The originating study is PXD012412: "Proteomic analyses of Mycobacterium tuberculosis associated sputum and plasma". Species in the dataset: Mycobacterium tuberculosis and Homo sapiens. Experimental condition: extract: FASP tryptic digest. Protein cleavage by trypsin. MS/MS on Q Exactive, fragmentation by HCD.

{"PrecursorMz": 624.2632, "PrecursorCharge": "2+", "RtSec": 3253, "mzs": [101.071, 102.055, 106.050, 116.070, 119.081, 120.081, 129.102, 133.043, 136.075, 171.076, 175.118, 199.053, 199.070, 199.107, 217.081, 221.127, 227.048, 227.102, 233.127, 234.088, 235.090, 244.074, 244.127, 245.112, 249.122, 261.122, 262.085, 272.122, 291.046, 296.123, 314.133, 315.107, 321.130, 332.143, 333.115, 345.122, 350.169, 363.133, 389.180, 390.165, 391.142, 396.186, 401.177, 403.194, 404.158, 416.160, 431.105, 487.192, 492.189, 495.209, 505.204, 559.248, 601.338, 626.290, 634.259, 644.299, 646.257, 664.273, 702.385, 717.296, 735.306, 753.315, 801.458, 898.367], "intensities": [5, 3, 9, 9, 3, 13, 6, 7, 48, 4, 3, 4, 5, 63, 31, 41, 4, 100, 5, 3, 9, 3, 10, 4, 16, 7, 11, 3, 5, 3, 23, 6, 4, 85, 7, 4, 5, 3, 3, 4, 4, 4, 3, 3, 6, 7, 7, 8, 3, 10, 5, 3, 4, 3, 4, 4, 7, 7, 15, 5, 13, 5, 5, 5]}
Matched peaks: 106.050 -> y1 +S, 235.090 -> y2 +E, 332.143 -> y3 +P, 495.209 -> y4 +Y, 898.367 -> y8, 249.122 -> b2 +TF, 350.169 -> b3 +T, 753.315 -> b7, 217.081 -> y2-H2O, 314.133 -> y3-H2O, 492.189 -> b4-H2O, 664.273 -> b6-H2O, 735.306 -> b7-H2O, 221.127 -> a2, 199.107 -> internal-PE-CO, 227.102 -> internal-PE, 233.127 -> internal-YP-CO, 234.088 -> internal-TC[Carbamidomethyl]-CO, 244.074 -> internal-TC[Carbamidomethyl]-H2O, 244.127 -> internal-TAA, 261.122 -> internal-YP, 262.085 -> internal-TC[Carbamidomethyl], 345.122 -> internal-TC[Carbamidomethyl]T-H2O, 363.133 -> internal-TC[Carbamidomethyl]T, 390.165 -> internal-YPE, 403.194 -> internal-AAYP, 404.158 -> internal-C[Carbamidomethyl]TAA, 102.055 -> immonium E, 120.081 -> immonium F, 133.043 -> immonium C(cam), 136.075 -> immonium Y
Sequences that fit:
#1 TFTC[Carbamidomethyl]TAAYPES (0.99)
PTMs: carbamidomethylation on C4
Calculated monoisotopic mass: 1246.5176 Da
Precursor mass error: -4.6 ppm
Bond coverage: 6 of 10
Protein: Immunoglobulin heavy constant alpha 1 (IGHA1, P01876)
Observed mass: 1246.512 Da
Termini: one end was not made by the enzyme
Order taken from the database: T1-F2, C4-A7